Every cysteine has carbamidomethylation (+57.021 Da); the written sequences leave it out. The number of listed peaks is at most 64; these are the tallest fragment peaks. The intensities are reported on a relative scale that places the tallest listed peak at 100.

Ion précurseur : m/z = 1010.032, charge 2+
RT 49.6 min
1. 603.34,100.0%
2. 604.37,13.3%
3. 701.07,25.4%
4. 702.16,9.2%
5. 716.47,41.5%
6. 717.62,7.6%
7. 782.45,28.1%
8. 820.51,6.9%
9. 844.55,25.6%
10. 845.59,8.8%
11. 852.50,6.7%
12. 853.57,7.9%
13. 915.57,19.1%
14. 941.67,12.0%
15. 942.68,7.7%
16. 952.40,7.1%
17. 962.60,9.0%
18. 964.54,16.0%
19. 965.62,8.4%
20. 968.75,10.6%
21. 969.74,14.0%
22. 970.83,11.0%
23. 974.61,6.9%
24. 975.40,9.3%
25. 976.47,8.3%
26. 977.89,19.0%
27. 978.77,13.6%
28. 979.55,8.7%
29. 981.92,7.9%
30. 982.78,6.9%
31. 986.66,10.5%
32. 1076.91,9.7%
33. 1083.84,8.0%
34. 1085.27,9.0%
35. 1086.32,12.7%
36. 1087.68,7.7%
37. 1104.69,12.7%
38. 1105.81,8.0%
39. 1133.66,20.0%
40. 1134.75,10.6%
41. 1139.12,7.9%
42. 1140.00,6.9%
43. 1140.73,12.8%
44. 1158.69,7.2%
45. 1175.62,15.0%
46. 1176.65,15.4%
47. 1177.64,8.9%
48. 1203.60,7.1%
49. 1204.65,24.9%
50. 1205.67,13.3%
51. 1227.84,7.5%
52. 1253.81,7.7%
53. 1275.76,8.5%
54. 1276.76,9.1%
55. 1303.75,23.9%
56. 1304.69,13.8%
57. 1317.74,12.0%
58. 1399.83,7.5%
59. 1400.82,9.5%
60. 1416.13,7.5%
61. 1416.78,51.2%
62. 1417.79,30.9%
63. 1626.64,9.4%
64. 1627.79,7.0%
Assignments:
m/z 603.34: y5
m/z 604.37: y5 M+1
m/z 716.47: y6
m/z 717.62: y6 M+1
m/z 844.55: y7
m/z 845.59: y7 M+1
m/z 915.57: y8
m/z 974.61: y17²⁺
m/z 986.66: y9
m/z 1087.68: b10-NH3
m/z 1104.69: b10
m/z 1105.81: b10 M+1
m/z 1133.66: y10
m/z 1134.75: y10 M+1
m/z 1158.69: b11-NH3
m/z 1175.62: b11
m/z 1204.65: y11
m/z 1205.67: y11 M+1
m/z 1303.75: b12
m/z 1304.69: b12 M+1
m/z 1317.74: y12
m/z 1399.83: b13-NH3
m/z 1416.78: b13
m/z 1417.79: b13 M+1
Candidate peptides:
* ALQQNFLAM[+15.9949]AAQLPMSIR: 99%
Modified residues: oxidation on M9 | Cleavages seen: 9 of 17 | From protein: AT-rich interactive domain-containing protein 3A (ARID3A, Q99856) | Taxon: Homo sapiens | Order not fixed by the main ion series: L2-F6, P14-R18

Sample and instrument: Species sampled: Homo sapiens. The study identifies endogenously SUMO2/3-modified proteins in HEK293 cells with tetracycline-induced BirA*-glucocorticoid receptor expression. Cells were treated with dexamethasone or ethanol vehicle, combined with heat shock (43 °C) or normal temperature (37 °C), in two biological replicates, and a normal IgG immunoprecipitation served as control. Sample conditions: strain: HEK293 Flp-In T-REx; material: cells; genotype: tetracycline-inducible BirA*-glucocorticoid receptor (wild type GR); treatment: vehicle (ethanol); time: 2 h; temperature: 37 °C (no heat shock); extract: SUMO2/3 immunoprecipitation. The peptides come from proteins digested with trypsin. The instrument was LTQ Orbitrap Elite, and the fragmentation method was CID. Fragments were measured at unit resolution, so match them within 0.5 m/z.